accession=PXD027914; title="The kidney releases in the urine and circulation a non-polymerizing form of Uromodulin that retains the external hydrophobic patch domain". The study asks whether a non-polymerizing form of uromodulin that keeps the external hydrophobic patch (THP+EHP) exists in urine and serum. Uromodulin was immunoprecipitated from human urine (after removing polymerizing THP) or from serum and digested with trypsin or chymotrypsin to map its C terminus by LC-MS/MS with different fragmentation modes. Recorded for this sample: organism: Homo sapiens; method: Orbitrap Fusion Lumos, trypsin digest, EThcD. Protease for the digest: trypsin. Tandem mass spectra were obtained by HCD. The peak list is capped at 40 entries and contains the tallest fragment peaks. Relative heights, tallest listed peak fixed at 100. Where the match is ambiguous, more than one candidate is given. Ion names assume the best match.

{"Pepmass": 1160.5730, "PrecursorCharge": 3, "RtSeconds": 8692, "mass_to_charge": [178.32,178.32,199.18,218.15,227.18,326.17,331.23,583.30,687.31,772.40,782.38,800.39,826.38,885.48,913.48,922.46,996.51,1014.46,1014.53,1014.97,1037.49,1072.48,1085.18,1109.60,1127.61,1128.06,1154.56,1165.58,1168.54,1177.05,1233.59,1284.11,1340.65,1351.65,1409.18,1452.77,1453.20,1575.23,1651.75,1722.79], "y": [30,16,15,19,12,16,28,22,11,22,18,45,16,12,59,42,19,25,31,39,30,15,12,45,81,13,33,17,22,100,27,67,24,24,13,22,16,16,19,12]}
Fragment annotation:
  218.15 y2
  331.23 y3
  922.46 y9
  1037.49 y10
  1165.58 y11
  583.30 y11++
  1351.65 y13
  1651.75 y16
  826.38 y16++
  1722.79 y17
  1014.46 y20++
  1177.05 y23++
  1233.59 y24++
  1284.11 y25++
  1340.65 y26++
  1409.18 y27++
  1085.18 y31+++
  227.18 b2
  800.39 b7
  913.48 b8
  1014.53 b9
  1127.61 b10
  1452.77 b13
  1575.23 b30++
  1168.54 y23-NH3++
  782.38 b7-H2O
  996.51 b9-H2O
  1109.60 b10-H2O
  199.18 a2
  772.40 a7
  885.48 a8
  1154.56 prec-H2O+++
  326.17 int. PLD
  1014.97 y20++ iso1
Possible peptides:
1) LLSFDSHITLPLDFGTAGNEADKDGSGQFDLAK	0.90
Mods: none; Elemental formula: C154H235N39O53; Calculated mass: 3478.6892 Da; Matched intensity: 91%; Bonds covered: 15 of 32; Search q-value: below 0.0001; Neutral mass: 3478.697 Da; Stretches of unproven order: S3-S6, P11-D13, F14-T16, G18-E20, A21-D22, G25-D30, A32-K33